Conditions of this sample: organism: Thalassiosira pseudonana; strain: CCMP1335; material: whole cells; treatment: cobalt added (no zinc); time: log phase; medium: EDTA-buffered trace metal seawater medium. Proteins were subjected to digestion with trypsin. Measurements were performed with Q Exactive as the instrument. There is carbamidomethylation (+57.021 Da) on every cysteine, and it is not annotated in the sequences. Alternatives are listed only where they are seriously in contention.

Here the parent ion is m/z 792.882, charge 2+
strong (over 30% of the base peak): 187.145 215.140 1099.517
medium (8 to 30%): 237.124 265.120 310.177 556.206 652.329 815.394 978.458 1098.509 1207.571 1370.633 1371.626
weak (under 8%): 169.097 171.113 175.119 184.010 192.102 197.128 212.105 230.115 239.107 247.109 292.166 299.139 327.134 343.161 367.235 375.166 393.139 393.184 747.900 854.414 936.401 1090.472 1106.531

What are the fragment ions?
m/z 310.177: y2 +YK
m/z 652.329: y5 +NDI
m/z 815.394: y6 +Y
m/z 978.458: y7 +Y
m/z 1106.531: y8 +Q
m/z 1207.571: y9 +T
m/z 1370.633: y10 +Y
m/z 215.140: b2 +TL
m/z 292.166: y2-18
m/z 197.128: b2-18
m/z 187.145: a2
m/z 212.105: int(TQ-18)
m/z 230.115: int(TQ)
m/z 237.124: int(YT-28)
m/z 247.109: int(YT-18)
m/z 265.120: int(YT)
m/z 299.139: int(YY-28)
m/z 327.134: int(YY)
m/z 343.161: int(NDI)
m/z 393.139: int(YND)
m/z 556.206: int(YYND)
m/z 1371.626: y10 iso1

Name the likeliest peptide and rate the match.
TLYTQYYNDIYK
Conf.: 99%

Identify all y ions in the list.
y2, y5, y6, y7, y8, y9 and y10.

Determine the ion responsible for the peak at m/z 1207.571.
That peak, m/z 1207.571, is y9: the last 9 residues (TQYYNDIYK), charge 1+.